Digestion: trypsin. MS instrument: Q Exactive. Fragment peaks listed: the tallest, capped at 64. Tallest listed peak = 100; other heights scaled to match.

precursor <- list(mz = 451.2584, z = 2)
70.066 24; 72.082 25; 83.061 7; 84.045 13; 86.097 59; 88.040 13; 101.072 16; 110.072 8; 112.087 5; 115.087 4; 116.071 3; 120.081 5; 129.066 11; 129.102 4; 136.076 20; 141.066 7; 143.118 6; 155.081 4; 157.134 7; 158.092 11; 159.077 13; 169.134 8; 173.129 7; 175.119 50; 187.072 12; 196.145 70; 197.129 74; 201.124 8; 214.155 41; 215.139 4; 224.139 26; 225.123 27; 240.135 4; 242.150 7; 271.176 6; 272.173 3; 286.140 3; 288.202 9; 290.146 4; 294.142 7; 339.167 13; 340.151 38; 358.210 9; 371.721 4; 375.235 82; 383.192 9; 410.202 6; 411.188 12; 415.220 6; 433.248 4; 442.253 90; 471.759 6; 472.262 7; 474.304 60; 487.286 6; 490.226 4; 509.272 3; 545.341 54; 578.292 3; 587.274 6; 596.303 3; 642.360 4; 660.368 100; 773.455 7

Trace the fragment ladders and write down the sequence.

The 2+ precursor ion, m/z 451.2584, has neutral mass 900.502 Da.

Here is the y series, read from the C-terminus and starting from water plus a proton (19.018):
y1 175.119: +156.101 = R
y2 288.202: +113.083 = L/I
y3 375.235: +87.033 = S
y4 474.304: +99.069 = V
y5 545.341: +71.037 = A
y6 660.368: +115.027 = D
y7 773.455: +113.087 = L/I
The gap from the last y ion to the whole peptide (MH+) is 128.05, which corresponds to Q

The peptide in the match is QLDAVSLR, at 900.503 Da by calculation. Telling L from I takes more than these masses.

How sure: 99%
Annotated peaks:
y1+ +R	175.12
y2+ +L	288.20
y3+ +S	375.24
y4+ +V	474.30
y5+ +A	545.34
y6+ +D	660.37
y7+ +L	773.46
b2+ +QL	242.15
y1-NH3+	158.09
y2-NH3+	271.18
y3-NH3+	358.21
y6-H2O+	642.36
b2-H2O+	224.14
b2-NH3+	225.12
b3-H2O+	339.17
b3-NH3+	340.15
b4-H2O+	410.20
b4-NH3+	411.19
b5-H2O+	509.27
b6-H2O+	596.30
a1+	101.07
a2+	214.16
prec-H2O++	442.25
DA-CO internal	159.08
SL-CO internal	173.13
DA internal	187.07
SL internal	201.12
DAV internal	286.14
immonium V	72.08
immonium Q-NH3	84.05
immonium L/I	86.10
immonium D	88.04
immonium R-NH3	112.09